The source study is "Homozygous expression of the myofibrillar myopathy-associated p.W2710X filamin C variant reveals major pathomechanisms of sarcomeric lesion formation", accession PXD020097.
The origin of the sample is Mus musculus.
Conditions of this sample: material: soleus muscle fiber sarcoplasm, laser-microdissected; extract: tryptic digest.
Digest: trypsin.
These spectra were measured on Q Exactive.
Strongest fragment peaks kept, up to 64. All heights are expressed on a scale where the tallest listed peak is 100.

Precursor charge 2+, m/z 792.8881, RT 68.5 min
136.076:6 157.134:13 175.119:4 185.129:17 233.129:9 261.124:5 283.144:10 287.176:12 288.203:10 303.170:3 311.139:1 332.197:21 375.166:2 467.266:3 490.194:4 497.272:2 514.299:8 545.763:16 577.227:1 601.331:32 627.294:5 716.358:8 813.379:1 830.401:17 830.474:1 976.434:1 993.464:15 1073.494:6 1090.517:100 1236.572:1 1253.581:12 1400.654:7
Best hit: ALFYPYNDSPELR
ID confidence: 99%
Precursor error: -0.2 ppm
Matched intensity: 95%
Bonds covered: 10 of 12
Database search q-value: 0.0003
Labelled peaks: 136.076 -> Imm-Y, 157.134 -> a2, 175.119 -> y1, 185.129 -> b2, 233.129 -> internal-YP-CO, 261.124 -> internal-YP, 283.144 -> internal-FY-CO, 288.203 -> y2, 311.139 -> internal-FY, 332.197 -> b3, 375.166 -> internal-PYN, 490.194 -> internal-PYND, 497.272 -> y4-NH3, 514.299 -> y4, 545.763 -> y9^2, 577.227 -> internal-PYNDS, 601.331 -> y5, 627.294 -> y10^2, 716.358 -> y6, 813.379 -> y7-NH3, 830.401 -> y7, 976.434 -> y8-NH3, 993.464 -> y8, 1073.494 -> y9-NH3, 1090.517 -> y9, 1253.581 -> y10, 1400.654 -> y11